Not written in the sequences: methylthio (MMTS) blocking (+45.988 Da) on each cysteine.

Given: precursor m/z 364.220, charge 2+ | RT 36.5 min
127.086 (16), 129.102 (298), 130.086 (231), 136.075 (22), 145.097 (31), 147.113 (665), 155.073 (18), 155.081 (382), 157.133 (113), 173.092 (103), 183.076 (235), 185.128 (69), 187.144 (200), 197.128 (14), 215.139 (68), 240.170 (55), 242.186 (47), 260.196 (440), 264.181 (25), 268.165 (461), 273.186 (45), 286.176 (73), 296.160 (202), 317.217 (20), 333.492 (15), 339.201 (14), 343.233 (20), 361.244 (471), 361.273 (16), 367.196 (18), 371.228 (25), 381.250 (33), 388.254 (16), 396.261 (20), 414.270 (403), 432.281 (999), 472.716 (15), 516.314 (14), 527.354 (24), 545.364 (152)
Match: [-17.0265]-QALATLK (70%); else [-17.0265]-QLAATLK (5%)
The peaks leave doubt about the order of one residue pair.
Assigned peaks (first sequence): 129.102 is y1-H2O, 130.086 is y1-NH3, 145.097 is int(AT-CO), 147.113 is y1, 155.081 is a2, 157.133 is int(AL-CO), 173.092 is int(AT), 183.076 is b2, 185.128 is int(AL), 187.144 is int(TL-CO), 197.128 is int(TL-H2O), 215.139 is int(TL), 242.186 is y2-H2O, 260.196 is y2, 264.181 is y5-H2O++, 268.165 is a3, 273.186 is y5++, 286.176 is int(LAT), 296.160 is b3, 339.201 is a4, 343.233 is y3-H2O, 361.244 is y3, 367.196 is b4, 414.270 is y4-H2O, 432.281 is y4, 527.354 is y5-H2O, 545.364 is y5

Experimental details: Taxonomy: Marchantia polymorpha. Proteolytic enzyme: trypsin. Precursors were fragmented using HCD; instrument: Orbitrap Exploris 480.